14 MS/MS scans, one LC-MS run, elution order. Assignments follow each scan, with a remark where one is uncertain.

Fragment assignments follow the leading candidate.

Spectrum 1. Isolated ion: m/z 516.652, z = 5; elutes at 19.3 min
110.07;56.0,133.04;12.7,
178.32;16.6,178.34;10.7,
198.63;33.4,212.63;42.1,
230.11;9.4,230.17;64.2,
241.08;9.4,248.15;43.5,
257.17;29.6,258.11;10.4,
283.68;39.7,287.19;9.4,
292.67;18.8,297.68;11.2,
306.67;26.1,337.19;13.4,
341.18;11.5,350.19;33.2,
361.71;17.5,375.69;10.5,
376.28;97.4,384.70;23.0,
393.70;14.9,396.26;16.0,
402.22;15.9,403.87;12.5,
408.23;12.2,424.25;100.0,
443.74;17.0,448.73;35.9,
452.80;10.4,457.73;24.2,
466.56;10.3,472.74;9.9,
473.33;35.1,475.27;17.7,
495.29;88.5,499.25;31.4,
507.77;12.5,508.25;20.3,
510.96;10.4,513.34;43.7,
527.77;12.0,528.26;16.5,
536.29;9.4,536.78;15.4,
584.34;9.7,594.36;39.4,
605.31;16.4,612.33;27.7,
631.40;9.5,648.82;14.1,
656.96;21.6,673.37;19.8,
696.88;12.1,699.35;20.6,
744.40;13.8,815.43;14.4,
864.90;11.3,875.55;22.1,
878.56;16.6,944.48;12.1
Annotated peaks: 376.28 y1, 513.34 y2, 257.17 y2++, 673.37 y3, 337.19 y3++, 744.40 y4, 408.23 y5++, 944.48 y6, 472.74 y6++, 536.78 y7++, 605.31 y8++, 403.87 y8+++, 648.82 y9++, 699.35 y10++, 466.56 y10+++, 864.90 y13++, 287.19 b1, 424.25 b2, 212.63 b2++, 495.29 b3, 248.15 b3++, 594.36 b4, 297.68 b4++, 361.71 b5++, 527.77 y7-H2O++, 528.26 y7-NH3++, 396.26 a2, 230.11 internal-QE-CO, 258.11 internal-QE, 110.07 Imm-H, 133.04 Imm-C(cam), 230.17 intact tag
Sequences that fit:
  [+229.1629]-GHAVQETDDTSHQEAAC[+57.0215]HK[+229.1629], very high
Chemical formula: C100[13C]8H169N31[15N]2O38S
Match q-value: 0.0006
Source protein: Alpha-1-antiproteinase (SERPINA1, P34955)

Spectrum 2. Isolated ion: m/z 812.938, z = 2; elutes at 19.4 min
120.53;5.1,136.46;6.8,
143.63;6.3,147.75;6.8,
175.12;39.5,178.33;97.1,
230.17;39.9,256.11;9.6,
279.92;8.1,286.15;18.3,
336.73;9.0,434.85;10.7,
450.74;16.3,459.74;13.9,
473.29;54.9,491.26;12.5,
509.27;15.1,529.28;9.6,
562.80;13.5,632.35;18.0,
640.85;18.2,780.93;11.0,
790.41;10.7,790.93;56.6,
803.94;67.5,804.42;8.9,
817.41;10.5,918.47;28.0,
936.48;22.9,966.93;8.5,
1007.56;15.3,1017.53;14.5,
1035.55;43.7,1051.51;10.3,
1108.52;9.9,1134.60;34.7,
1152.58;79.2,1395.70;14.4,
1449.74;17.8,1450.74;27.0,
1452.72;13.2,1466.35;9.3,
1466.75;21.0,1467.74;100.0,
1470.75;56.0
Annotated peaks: 175.12 y1, 491.26 y4, 1152.58 y11, 473.29 b2, 936.48 b7, 1035.55 b8, 1450.74 b12, 286.15 y2-NH3, 817.41 b6-H2O, 918.47 b7-H2O, 459.74 b7-H2O++, 1017.53 b8-H2O, 509.27 b8-H2O++, 803.94 p-H2O++, 804.42 p-NH3++, 230.17 intact tag
Sequences that fit:
  K[+229.1629]DTSSSTVVSTQR, low
  [+229.1629]-KDTSSSTVVSTQR, very low
Localization is not certain.

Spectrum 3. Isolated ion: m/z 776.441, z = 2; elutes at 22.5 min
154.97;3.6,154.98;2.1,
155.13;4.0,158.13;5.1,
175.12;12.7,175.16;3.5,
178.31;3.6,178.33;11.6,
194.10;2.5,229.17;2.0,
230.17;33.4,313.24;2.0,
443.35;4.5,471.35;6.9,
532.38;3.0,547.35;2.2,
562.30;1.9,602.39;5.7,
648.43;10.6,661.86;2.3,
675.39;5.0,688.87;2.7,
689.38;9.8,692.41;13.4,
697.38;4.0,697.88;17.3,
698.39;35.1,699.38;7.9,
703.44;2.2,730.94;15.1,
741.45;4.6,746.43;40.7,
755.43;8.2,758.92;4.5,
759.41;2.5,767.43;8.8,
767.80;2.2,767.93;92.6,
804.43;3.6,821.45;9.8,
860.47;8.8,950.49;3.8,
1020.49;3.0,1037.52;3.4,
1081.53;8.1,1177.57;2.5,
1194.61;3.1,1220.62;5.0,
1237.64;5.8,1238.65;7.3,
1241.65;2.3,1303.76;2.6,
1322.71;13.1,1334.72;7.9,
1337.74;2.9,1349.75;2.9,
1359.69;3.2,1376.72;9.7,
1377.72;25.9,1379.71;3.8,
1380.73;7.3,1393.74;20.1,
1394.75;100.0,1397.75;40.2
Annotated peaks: 175.12 y1, 532.38 y2, 692.41 y3, 821.45 y4, 950.49 y5, 1081.53 y6, 1194.61 y7, 471.35 b2, 602.39 b3, 860.47 b5, 1020.49 b6, 689.38 b7++, 675.39 y3-NH3, 804.43 y4-NH3, 1177.57 y7-NH3, 443.35 a2, 767.43 p-H2O++, 767.93 p-NH3++, 230.17 intact tag
Sequences that fit:
  [+229.1629]-KLMEEC[+57.0215]K[+229.1629]R, high
  K[+229.1629]LMEEC[+57.0215]K[+229.1629]R, very low
Localization is not certain.
Chemical formula: C60[13C]8H120N16[15N]2O18S2
Source protein: Vesicle-associated membrane protein-associated protein A (VAPA, Q9P0L0)

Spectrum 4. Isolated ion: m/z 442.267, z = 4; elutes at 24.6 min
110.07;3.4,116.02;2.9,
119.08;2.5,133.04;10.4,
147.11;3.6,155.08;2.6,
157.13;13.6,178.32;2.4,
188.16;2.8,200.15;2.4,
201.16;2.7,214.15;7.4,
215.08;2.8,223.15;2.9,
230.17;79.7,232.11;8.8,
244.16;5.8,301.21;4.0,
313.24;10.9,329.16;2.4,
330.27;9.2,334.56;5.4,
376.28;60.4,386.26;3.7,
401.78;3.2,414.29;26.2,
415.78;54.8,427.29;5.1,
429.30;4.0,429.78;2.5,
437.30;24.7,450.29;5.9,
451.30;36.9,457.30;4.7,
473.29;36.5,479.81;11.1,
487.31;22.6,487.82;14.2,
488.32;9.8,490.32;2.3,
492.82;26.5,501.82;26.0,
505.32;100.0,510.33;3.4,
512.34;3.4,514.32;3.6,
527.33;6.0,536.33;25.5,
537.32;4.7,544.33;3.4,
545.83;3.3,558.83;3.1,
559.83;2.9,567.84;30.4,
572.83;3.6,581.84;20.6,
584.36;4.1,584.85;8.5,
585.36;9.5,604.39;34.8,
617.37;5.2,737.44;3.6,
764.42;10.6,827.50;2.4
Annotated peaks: 376.28 y1, 505.32 y2, 604.39 y3, 764.42 y4, 473.29 b2, 415.78 b3++, 451.30 b4++, 501.82 b5++, 581.84 b6++, 487.31 y2-H2O, 244.16 y2-H2O++, 492.82 b5-H2O++, 572.83 b6-H2O++, 330.27 a1, 429.30 internal-K[+229.1629]A, 544.33 internal-DK[+229.1629]A, 133.04 Imm-C(cam), 230.17 intact tag
Sequences that fit:
  K[+229.1629]DK[+229.1629]ATC[+57.0215]VEK[+229.1629], low
  [+229.1629]-KDK[+229.1629]ATC[+57.0215]VEK[+229.1629], low
Localization is not certain.
Source protein: Serotransferrin (TF, Q29443)

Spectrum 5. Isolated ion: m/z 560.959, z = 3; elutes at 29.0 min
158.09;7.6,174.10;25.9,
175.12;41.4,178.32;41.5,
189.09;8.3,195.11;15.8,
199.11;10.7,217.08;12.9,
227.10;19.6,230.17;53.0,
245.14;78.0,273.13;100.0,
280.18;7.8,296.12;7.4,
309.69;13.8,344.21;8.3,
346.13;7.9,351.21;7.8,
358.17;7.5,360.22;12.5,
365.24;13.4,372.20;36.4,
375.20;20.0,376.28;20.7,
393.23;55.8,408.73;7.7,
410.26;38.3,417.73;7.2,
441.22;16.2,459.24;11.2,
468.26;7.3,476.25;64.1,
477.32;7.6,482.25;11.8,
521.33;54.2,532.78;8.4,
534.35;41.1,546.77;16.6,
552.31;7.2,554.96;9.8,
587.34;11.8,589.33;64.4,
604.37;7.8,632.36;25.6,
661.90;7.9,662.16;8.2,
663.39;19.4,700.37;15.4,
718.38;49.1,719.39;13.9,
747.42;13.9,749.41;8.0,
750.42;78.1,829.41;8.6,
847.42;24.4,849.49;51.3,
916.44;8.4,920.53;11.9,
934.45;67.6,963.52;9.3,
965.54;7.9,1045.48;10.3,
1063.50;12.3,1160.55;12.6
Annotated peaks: 175.12 y1, 375.20 y3, 476.25 y4, 589.33 y5, 718.38 y6, 847.42 y7, 934.45 y8, 1063.50 y9, 1160.55 y10, 521.33 b2, 309.69 b3++, 747.42 b4, 417.73 b5++, 482.25 b6++, 546.77 b7++, 158.09 y1-NH3, 358.17 y3-NH3, 700.37 y6-H2O, 829.41 y7-H2O, 916.44 y8-H2O, 1045.48 y9-H2O, 408.73 b5-H2O++, 554.96 p-H2O+++, 346.13 internal-ESE, 230.17 intact tag
Sequences that fit:
  YK[+229.1629]PESEELTAER, very high
Chemical formula: C70[13C]4H118N17[15N]O26
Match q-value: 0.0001
Source protein: Protein disulfide-isomerase (P4HB, P07237)

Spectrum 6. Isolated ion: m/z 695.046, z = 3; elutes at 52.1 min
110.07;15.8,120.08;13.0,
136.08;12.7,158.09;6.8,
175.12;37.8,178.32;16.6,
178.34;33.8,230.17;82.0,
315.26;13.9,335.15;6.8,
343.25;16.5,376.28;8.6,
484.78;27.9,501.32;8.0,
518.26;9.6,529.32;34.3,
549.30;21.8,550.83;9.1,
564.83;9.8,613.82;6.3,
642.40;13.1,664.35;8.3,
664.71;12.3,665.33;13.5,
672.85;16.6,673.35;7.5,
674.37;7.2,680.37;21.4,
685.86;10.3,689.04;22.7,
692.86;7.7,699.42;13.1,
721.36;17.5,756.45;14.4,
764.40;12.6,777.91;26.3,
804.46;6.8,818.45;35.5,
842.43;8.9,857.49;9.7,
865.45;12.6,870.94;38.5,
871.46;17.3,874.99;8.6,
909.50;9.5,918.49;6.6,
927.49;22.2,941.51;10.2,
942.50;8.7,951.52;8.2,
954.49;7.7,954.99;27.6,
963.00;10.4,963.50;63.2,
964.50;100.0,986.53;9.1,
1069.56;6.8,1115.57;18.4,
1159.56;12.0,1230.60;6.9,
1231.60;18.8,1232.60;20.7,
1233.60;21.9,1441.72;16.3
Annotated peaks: 175.12 y1, 335.15 y2, 484.78 y5++, 549.30 y6++, 613.82 y7++, 664.35 y8++, 692.86 y9++, 1441.72 y10, 721.36 y10++, 777.91 y11++, 842.43 y12++, 870.94 y13++, 343.25 b1, 529.32 b3, 642.40 b4, 699.42 b5, 756.45 b6, 857.49 b7, 986.53 b8, 1115.57 b9, 818.45 b11++, 874.99 b12++, 954.99 b13++, 158.09 y1-NH3, 951.52 y5-NH3, 315.26 a1, 501.32 a3, 689.04 p-H2O+++, 136.08 Imm-Y, 230.17 intact tag
Sequences that fit:
  [+229.1629]-LGEIGGTEEYK[+229.1629]IC[+57.0215]R, very high
Chemical formula: C85[13C]8H153N21[15N]2O28S
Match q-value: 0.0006
Source protein: ATP-citrate synthase (ACLY, P53396)

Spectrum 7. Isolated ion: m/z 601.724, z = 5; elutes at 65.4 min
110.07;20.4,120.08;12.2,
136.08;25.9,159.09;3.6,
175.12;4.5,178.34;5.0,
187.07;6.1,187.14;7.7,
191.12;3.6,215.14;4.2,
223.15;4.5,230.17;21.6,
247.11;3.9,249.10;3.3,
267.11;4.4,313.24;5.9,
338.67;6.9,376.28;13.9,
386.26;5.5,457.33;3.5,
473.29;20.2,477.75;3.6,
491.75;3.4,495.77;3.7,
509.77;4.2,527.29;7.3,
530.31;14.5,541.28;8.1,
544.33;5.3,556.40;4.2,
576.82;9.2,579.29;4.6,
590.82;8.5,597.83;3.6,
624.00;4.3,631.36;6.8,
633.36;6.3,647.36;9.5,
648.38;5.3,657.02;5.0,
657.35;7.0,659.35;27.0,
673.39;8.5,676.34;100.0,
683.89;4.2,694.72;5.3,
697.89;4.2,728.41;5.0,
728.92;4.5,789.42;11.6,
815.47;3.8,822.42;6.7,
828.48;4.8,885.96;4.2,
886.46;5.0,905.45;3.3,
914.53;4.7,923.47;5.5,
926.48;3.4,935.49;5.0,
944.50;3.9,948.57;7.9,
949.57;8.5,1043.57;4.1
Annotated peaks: 175.12 y1, 579.29 y5, 676.34 y6, 338.67 y6++, 789.42 y7, 926.48 y8, 885.96 y13++, 935.49 y14++, 624.00 y14+++, 657.02 y15+++, 694.72 y16+++, 728.41 y17+++, 473.29 b2, 530.31 b3, 659.35 b4, 822.42 b5, 923.47 b6, 905.45 b6-H2O, 509.77 b7-H2O++, 631.36 a4, 187.07 internal-GE, 187.14 internal-TL-CO, 215.14 internal-TL, 249.10 internal-EH-H2O, 267.11 internal-EH, 457.33 internal-VK[+229.1629], 556.40 internal-VVK[+229.1629], 110.07 Imm-H, 136.08 Imm-Y, 159.09 Imm-W, 230.17 intact tag, 657.35 y15+++ M+1, 886.46 y13++ M+1
Sequences that fit:
  DK[+229.1629]GEYTLVVK[+229.1629]WGDEHIPGSPYR, very high
Chemical formula: C132[13C]8H212N32[15N]2O39
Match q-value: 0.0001
Source protein: Filamin-A (FLNA, P21333)

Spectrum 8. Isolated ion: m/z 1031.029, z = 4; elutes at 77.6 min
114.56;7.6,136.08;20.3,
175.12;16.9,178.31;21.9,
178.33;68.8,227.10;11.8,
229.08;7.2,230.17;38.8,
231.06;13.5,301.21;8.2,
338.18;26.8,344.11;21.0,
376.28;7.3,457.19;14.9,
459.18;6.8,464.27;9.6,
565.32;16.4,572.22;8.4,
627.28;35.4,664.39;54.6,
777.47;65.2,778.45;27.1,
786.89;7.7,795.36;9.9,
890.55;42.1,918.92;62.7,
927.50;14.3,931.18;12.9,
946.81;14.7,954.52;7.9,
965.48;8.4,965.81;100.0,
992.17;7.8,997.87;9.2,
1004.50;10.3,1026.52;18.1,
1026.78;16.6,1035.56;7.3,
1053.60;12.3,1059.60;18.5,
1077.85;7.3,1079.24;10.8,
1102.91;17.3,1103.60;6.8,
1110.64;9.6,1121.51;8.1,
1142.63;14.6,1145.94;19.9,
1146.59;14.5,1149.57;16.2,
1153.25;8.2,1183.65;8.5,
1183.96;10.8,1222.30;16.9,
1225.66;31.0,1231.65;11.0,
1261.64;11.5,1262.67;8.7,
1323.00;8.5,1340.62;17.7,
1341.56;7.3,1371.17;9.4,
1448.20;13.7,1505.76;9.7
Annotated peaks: 175.12 y1, 338.18 y2, 795.36 y7, 918.92 y17++, 1371.17 y23++, 946.81 y24+++, 1448.20 y25++, 965.81 y25+++, 301.21 b1, 464.27 b2, 565.32 b3, 664.39 b4, 777.47 b5, 890.55 b6, 1110.64 b8, 1225.66 b9, 1142.63 b17++, 927.50 b22+++, 1261.64 b32+++, 1026.52 p-NH3++++, 227.10 internal-PE, 136.08 Imm-Y, 230.17 intact tag, 1026.78 p-NH3++++ M+1
Sequences that fit:
  [+229.1629]-AYTVLLYGN[+0.9840]GPGYVLK[+229.1629]DGARPDVTESESGSPEYR selected as M+1, high
Chemical formula: C178[13C]8H285N43[15N]2O60

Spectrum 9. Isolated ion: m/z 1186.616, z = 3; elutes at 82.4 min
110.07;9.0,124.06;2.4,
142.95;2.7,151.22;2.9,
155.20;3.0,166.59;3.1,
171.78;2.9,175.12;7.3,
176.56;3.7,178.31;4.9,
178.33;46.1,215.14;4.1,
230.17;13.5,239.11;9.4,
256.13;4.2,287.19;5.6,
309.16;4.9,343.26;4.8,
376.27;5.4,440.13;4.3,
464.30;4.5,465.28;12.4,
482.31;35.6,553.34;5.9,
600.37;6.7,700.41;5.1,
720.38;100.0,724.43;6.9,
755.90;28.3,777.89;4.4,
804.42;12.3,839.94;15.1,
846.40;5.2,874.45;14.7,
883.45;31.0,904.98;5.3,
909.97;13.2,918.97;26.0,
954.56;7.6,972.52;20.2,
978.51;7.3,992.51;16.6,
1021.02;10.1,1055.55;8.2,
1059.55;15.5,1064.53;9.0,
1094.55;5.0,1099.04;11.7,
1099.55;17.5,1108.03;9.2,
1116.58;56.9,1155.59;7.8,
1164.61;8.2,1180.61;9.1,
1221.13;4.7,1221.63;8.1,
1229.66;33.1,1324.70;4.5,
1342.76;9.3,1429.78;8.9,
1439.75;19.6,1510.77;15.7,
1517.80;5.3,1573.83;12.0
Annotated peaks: 175.12 y1, 482.31 y4, 553.34 y5, 700.41 y6, 972.52 y10, 1059.55 y11, 1116.58 y12, 1229.66 y13, 1342.76 y14, 1429.78 y15, 1573.83 y17, 287.19 b1, 724.43 b5, 1324.70 b11, 1439.75 b12, 720.38 b12++, 1510.77 b13, 755.90 b13++, 804.42 b14++, 839.94 b15++, 883.45 b16++, 918.97 b17++, 992.51 b18++, 1021.02 b19++, 1064.53 b20++, 1221.13 b23++, 465.28 y4-NH3, 1099.55 y12-NH3, 874.45 b16-H2O++, 909.97 b17-H2O++, 1099.04 b21-H2O++, 1155.59 b22-H2O++, 1180.61 p-NH3+++, 256.13 internal-PAS, 230.17 intact tag, 1221.63 b23++ M+1
Sequences that fit:
  [+229.1629]-GPSPRPPATAYDAPASAFGSSLLGSGGSAFAPPLR selected as M+1, very high
Chemical formula: C157[13C]4H247N42[15N]O48
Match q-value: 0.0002
Source protein: RelA-associated inhibitor (PPP1R13L, Q8WUF5)

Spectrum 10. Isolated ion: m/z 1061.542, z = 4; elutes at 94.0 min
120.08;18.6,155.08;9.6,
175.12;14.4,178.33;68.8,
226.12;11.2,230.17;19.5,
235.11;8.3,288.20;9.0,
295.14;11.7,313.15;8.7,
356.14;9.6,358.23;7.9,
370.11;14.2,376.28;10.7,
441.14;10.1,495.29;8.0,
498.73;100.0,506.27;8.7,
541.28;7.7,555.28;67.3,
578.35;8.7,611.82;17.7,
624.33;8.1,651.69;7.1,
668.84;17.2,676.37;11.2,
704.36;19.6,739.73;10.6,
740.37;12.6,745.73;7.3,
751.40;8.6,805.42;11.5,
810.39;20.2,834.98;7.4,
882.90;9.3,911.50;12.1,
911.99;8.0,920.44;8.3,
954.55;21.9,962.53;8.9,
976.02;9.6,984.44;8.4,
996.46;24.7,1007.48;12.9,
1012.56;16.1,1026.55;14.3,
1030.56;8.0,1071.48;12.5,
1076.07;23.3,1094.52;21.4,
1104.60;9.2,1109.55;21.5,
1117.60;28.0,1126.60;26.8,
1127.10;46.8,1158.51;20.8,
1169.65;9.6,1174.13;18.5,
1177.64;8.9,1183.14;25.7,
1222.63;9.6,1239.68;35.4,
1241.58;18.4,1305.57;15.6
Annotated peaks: 175.12 y1, 288.20 y2, 506.27 y4, 740.37 y6, 984.44 y8, 1071.48 y9, 1158.51 y10, 1305.57 y11, 882.90 y16++, 358.23 b1, 495.29 b2, 624.33 b3, 810.39 b5, 996.46 b7, 498.73 b7++, 1109.55 b8, 555.28 b8++, 1222.63 b9, 611.82 b9++, 668.84 b10++, 704.36 b11++, 911.50 b13++, 976.02 b14++, 1026.55 b15++, 1076.07 b16++, 1126.60 b17++, 751.40 b17+++, 1183.14 b18++, 1239.68 b19++, 676.37 y6-CH4SO, 805.42 y7-CH4SO, 1007.48 y9-CH4SO, 1094.52 y10-CH4SO, 1241.58 y11-CH4SO, 1117.60 b17-H2O++, 1174.13 b18-H2O++, 155.08 internal-PG, 226.12 internal-PGA, 235.11 internal-SF, 313.15 internal-PGAS, 120.08 Imm-F, 230.17 intact tag, 1127.10 b17++ M+1
Sequences that fit:
  [+229.1629]-QHEADADLINAGK[+229.1629]ETVTILPGASFFSSDESFAM[+15.9949]IR selected as M+1, very high
Chemical formula: C181[13C]8H295N45[15N]2O61S
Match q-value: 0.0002
Source protein: Succinyl-CoA:3-ketoacid coenzyme A transferase 1, mitochondrial (OXCT1, P55809)

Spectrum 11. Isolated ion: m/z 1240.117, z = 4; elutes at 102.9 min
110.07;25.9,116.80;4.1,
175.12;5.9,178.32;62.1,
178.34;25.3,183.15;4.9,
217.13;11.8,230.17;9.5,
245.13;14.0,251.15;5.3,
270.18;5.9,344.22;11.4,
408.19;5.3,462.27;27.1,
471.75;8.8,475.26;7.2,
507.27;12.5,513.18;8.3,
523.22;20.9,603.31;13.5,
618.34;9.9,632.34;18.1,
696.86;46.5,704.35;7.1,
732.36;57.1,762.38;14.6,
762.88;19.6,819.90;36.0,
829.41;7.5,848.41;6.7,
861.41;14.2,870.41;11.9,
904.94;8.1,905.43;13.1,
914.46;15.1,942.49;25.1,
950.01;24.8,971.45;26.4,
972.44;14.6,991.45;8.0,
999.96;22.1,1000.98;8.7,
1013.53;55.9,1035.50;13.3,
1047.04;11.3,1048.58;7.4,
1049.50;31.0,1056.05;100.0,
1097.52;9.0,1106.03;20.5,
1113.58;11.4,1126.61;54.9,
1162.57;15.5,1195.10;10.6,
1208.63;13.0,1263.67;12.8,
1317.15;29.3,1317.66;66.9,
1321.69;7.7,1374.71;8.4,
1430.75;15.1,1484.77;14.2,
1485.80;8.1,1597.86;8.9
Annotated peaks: 175.12 y1, 462.27 y4, 1048.58 y8, 1208.63 y9, 1321.69 y10, 1484.77 y11, 1597.86 y12, 950.01 y15++, 1056.05 y17++, 1113.58 y18++, 1195.10 y19++, 1317.15 y21++, 344.22 b1, 475.26 b2, 603.31 b3, 732.36 b4, 829.41 b5, 942.49 b6, 1013.53 b7, 1126.61 b8, 1263.67 b9, 632.34 b9++, 696.86 b10++, 762.38 b11++, 819.90 b12++, 870.41 b13++, 971.45 b15++, 999.96 b16++, 1049.50 b17++, 1106.03 b18++, 1162.57 b19++, 1047.04 y17-H2O++, 1374.71 b10-H2O, 861.41 b13-H2O++, 904.94 b14-H2O++, 905.43 b14-NH3++, 991.45 b16-NH3++, 1097.52 b18-NH3++, 217.13 internal-PF-CO, 245.13 internal-PF, 251.15 internal-LH, 270.18 internal-GVL, 408.19 internal-PFY, 513.18 internal-HEMD, 523.22 internal-PFYD, 110.07 Imm-H, 230.17 intact tag, 762.88 b11++ M+1, 1317.66 y21++ M+1
Sequences that fit:
  [+229.1629]-NMQEPIALHEMDTSN[+0.9840]GVLLPFYDPDTSIIYLC[+57.0215]GK[+229.1629]GDSSIR selected as M+1, high
Chemical formula: C212[13C]8H345N51[15N]2O70S3
Source protein: Coronin-1C (CORO1C, Q9ULV4)

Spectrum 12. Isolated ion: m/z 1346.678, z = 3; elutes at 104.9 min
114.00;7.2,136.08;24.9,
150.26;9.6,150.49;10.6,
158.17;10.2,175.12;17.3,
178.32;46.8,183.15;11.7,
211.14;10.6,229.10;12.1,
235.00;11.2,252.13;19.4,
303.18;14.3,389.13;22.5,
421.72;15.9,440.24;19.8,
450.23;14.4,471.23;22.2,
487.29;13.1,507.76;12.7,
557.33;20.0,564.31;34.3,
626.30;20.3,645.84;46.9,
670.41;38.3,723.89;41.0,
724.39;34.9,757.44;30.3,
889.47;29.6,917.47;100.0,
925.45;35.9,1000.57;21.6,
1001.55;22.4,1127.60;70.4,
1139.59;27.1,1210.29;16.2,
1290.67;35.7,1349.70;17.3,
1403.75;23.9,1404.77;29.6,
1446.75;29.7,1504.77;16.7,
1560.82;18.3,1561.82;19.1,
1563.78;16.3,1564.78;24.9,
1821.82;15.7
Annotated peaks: 175.12 y1, 303.18 y2, 440.24 y3, 626.30 y5, 925.45 y8, 1139.59 y10, 1349.70 y12, 1446.75 y13, 723.89 y13++, 1560.82 y15, 557.33 b3, 670.41 b4, 757.44 b5, 917.47 b6, 1127.60 b8, 1290.67 b9, 1403.75 b10, 1563.78 b11, 183.15 internal-PL-CO, 211.14 internal-PL, 229.10 internal-PM, 252.13 internal-GPP, 389.13 internal-C[+57.0215]PM, 471.23 internal-PMLE, 487.29 internal-PLYL, 136.08 Imm-Y, 1561.82 y15 M+1, 1564.78 b11 M+1
Sequences that fit:
  [+229.1629]-AQQISC[+57.0215]PLYLC[+57.0215]PMLEALEEGGPPLTLGLEGEHQR selected as M+2, very high
Chemical formula: C173[13C]4H284N45[15N]O55S3
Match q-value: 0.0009
Source protein: Folylpolyglutamate synthase, mitochondrial (FPGS, Q05932)

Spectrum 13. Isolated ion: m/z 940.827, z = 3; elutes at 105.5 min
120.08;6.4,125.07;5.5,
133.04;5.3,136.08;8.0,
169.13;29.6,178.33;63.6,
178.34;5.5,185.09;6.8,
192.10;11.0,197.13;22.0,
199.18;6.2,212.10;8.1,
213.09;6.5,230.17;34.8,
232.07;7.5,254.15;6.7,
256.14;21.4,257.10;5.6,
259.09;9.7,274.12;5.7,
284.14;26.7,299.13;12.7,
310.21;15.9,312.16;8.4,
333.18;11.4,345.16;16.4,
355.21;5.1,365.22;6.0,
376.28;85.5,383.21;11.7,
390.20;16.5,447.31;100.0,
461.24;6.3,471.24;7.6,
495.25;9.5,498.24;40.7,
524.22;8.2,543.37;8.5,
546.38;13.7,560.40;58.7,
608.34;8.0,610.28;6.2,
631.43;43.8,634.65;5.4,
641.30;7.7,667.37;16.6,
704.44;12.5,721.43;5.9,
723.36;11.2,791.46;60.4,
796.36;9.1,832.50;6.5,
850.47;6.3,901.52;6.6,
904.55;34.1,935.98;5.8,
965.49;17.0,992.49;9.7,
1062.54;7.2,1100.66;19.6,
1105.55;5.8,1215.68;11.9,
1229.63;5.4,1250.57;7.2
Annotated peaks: 376.28 y1, 447.31 y2, 560.40 y3, 631.43 y4, 791.46 y5, 904.55 y6, 1100.66 y8, 1215.68 y9, 259.09 b2, 641.30 b5, 1250.57 b11, 543.37 y3-NH3, 524.22 b4-H2O, 169.13 internal-PV-CO, 185.09 internal-SP, 197.13 internal-PV, 212.10 internal-PN, 213.09 internal-DP, 232.07 internal-C[+57.0215]A, 256.14 internal-PW-CO, 274.12 internal-LC[+57.0215], 284.14 internal-PW, 299.13 internal-PNS, 310.21 internal-PVL, 312.16 internal-VDP, 345.16 internal-LC[+57.0215]A, 383.21 internal-PWV, 471.24 internal-LLED, 495.25 internal-PNSPV, 498.24 internal-PWVD, 608.34 internal-PNSPVL, 667.37 internal-PVLLED, 133.04 Imm-C(cam), 230.17 intact tag
Sequences that fit:
  EEPWVDPNSPVLLEDPVLC[+57.0215]ALAK[+229.1629], very high
Chemical formula: C125[13C]4H203N28[15N]O39S
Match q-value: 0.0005

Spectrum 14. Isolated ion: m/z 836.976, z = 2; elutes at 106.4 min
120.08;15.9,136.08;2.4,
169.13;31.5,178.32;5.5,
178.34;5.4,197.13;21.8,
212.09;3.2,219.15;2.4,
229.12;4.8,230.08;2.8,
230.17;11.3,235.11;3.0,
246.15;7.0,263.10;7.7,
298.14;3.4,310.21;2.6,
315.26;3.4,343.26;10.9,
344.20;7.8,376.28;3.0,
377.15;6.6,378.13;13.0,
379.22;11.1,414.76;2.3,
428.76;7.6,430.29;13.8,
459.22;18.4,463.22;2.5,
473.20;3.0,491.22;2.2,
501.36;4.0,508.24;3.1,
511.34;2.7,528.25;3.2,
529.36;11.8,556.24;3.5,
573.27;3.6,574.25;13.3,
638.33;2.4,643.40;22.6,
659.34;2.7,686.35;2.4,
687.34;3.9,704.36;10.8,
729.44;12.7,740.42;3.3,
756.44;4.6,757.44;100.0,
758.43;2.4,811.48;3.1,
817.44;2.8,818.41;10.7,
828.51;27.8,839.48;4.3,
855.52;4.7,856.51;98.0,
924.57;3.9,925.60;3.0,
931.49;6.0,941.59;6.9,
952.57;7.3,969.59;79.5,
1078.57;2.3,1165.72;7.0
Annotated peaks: 246.15 y2, 508.24 y4, 704.36 y6, 817.44 y7, 343.26 b1, 430.29 b2, 529.36 b3, 643.40 b4, 757.44 b5, 856.51 b6, 969.59 b7, 1165.72 b9, 229.12 y2-NH3, 491.22 y4-NH3, 686.35 y6-H2O, 687.34 y6-NH3, 511.34 b3-H2O, 740.42 b5-NH3, 839.48 b6-NH3, 952.57 b7-NH3, 315.26 a1, 501.36 a3, 729.44 a5, 828.51 a6, 941.59 a7, 169.13 internal-PV-CO, 197.13 internal-PV, 230.08 internal-DN, 235.11 internal-FD-CO, 263.10 internal-FD, 310.21 internal-VLP, 344.20 internal-PVF, 377.15 internal-FDN, 459.22 internal-PVFD, 573.27 internal-PVFDN, 120.08 Imm-F, 230.17 intact tag
Sequences that fit:
  [+229.1629]-ISVNNVLPVFDNL, very high
Chemical formula: C74[13C]4H126N17[15N]O22
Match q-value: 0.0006
Source protein: Cathepsin D (CTSD, P07339)

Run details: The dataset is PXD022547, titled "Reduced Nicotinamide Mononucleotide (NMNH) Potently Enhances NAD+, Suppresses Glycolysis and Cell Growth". Taxon: Homo sapiens. The study tests whether reduced nicotinamide mononucleotide (NMNH) raises NAD+ and NADH more strongly than NMN and how it affects glycolysis, the TCA cycle and cell growth. Proteomics of human cultured cells treated with NMNH or control used TMT sixplex labelling, so each run holds a mix of conditions, apparently split into HPLC fractions. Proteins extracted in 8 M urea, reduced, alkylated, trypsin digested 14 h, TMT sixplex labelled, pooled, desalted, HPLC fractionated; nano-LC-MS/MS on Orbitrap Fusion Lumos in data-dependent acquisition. Sample details: material: cultured cells. Protease used: trypsin. How were the spectra acquired? On Orbitrap Fusion Lumos, using HCD.